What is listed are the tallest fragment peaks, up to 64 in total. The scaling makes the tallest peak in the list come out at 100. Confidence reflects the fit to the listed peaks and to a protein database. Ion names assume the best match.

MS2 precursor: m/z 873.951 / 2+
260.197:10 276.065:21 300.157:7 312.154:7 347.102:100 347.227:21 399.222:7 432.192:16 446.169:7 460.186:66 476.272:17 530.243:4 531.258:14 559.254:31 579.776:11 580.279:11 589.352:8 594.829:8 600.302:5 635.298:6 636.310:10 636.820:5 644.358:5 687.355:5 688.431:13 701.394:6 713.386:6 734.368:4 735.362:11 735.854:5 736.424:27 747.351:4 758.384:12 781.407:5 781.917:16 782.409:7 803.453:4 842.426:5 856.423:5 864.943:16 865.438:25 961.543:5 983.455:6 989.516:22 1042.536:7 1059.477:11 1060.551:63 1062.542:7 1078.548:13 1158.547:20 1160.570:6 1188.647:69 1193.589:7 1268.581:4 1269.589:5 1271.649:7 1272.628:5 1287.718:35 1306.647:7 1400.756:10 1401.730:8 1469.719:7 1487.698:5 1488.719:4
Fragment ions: y2 +IK = 260.197; y3 +S = 347.227; y4 +E = 476.272; y5 +I = 589.352; y6 +V = 688.431; y7 +D = 803.453; y9 +DA = 989.516; y10 +A = 1060.551; y11 +K = 1188.647; y11++ = 594.829; y12 +V = 1287.718; y12++ = 644.358; y14++ +AL = 736.424; b2 +C(cam)D = 276.065; b3 +A = 347.102; b4 +L = 460.186; b5 +V = 559.254; b6 +K = 687.355; b7 +A = 758.384; b10 +DAD = 1059.477; b10++ = 530.243; b11 +V = 1158.547; b11++ = 579.776; b14 +IES = 1487.698; y10-H2O = 1042.536; a4 = 432.192; a5 = 531.258; precursor-H2O++ = 864.943; precursor-NH3++ = 865.438; int. DAL = 300.157; int. DALV = 399.222; b11++ 13C = 580.279
Plausible peptides:
1) C(cam)DALVKADADVIESIK, 50%
2) C(cam)DALVKADADVLESIK, 50%
Neutral mass: 1745.887 Da

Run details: Sample organism: Myxococcus xanthus DK 1622. Conditions of this sample: strain: DK1622 background; material: cells. The enzyme used for digestion was trypsin. The spectra come from Orbitrap Exploris 480, and fragmentation was by HCD.